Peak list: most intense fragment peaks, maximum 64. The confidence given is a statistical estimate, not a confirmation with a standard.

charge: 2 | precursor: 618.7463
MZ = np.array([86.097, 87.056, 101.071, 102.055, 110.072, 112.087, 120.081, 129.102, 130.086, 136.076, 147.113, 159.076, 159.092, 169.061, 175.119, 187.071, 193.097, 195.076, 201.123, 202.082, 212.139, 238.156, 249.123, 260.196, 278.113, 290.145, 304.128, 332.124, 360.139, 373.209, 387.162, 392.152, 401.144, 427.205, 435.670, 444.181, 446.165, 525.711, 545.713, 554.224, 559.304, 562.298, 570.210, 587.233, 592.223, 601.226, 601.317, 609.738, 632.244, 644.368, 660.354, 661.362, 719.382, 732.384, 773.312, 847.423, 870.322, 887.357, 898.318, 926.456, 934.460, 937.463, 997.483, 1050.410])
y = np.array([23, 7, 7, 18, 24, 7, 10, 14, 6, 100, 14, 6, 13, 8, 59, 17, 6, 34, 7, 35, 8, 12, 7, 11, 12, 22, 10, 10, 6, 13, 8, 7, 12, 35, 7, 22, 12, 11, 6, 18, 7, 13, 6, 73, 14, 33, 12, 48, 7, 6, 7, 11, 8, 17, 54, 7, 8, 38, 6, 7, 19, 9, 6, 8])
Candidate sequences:
- EGYNWC[Carbamidomethyl]HDR 99%
Mods: carbamidomethylation on C6
Molecular formula: C52H69N17O17S
Backbone bonds with an ion: 8 of 8
Order taken from the database: none
Ion assignments: 175.119 [y1], 290.145 [y2], 427.205 [y3], 587.233 [y4], 773.312 [y5], 387.162 [y5++], 887.357 [y6], 444.181 [y6++], 1050.410 [y7], 525.711 [y7++], 554.224 [y8++], 187.071 [b2], 570.210 [y4-NH3], 870.322 [y6-NH3], 435.670 [y6-NH3++], 545.713 [y8-NH3++], 169.061 [b2-H2O], 332.124 [b3-H2O], 446.165 [b4-H2O], 632.244 [b5-H2O], 102.055 [a1], 159.076 [a2], 609.738 [parent-H2O++], 278.113 [internal YN], 87.056 [immonium N], 110.072 [immonium H], 112.087 [immonium R-NH3], 136.076 [immonium Y], 159.092 [immonium W]

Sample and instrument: The specimen is from Homo sapiens. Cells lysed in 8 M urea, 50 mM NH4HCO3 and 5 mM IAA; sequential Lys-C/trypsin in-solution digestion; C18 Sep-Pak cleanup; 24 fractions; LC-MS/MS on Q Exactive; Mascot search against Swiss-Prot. The sample: run type: fraction series; strain: Hep3B; material: cells; health: hepatocellular carcinoma; method: Q Exactive, data-dependent LC-MS/MS; fraction: fraction 19. How were the ions fragmented? By HCD.